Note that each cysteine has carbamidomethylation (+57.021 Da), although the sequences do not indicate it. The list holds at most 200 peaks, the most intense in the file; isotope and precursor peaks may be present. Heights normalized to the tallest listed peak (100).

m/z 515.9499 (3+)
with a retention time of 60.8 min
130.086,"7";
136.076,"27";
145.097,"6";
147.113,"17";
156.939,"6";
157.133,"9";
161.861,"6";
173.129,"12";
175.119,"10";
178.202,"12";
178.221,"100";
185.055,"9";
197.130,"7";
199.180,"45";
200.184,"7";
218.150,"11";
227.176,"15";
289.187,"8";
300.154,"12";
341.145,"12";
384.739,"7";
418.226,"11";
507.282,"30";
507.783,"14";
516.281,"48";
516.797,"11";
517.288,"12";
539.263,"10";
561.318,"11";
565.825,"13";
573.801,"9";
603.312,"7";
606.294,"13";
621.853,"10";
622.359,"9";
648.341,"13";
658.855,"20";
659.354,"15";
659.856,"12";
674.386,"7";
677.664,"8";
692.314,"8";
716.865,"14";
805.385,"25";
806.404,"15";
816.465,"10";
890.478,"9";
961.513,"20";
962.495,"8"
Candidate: ILADATAK(gg)MVEAAK
Certainty: 99%
Mods: a diglycine remnant of ubiquitin on K8
Formula: C66H116N18O22S
Monoisotopic mass: 1544.8232 Da
Error: +3.0 ppm
Share of listed intensity explained: 24%
Bonds covered: 8 of 13
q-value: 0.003
Protein's organism: Homo sapiens
Order not shown by the fragments: A3-T6, M9-V10
Peak labels:
147.11 y(1) +K
218.15 y(2) +A
289.19 y(3) +A
145.10 y(3)^2+
418.23 y(4) +E
648.34 y(6) +MV
890.48 y(7) +K(gg)
961.51 y(8) +A
227.18 b(2) +IL
130.09 y(1)-NH3
199.18 a(2)
300.15 int LAD
200.18 a(2) M+1

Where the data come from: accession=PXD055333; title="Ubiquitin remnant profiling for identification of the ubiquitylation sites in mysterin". In terms of species, the sample is from Homo sapiens. Sample conditions: strain: HEK293T; material: cells; genotype: mysterin RING finger and ATPase mutant (H4014N/K2426A/K2775A) overexpression; extract: K-ε-GG ubiquitin remnant peptide enrichment. Digest: trypsin. The fragmentation method was HCD, and the measurements were made on Orbitrap Fusion Lumos.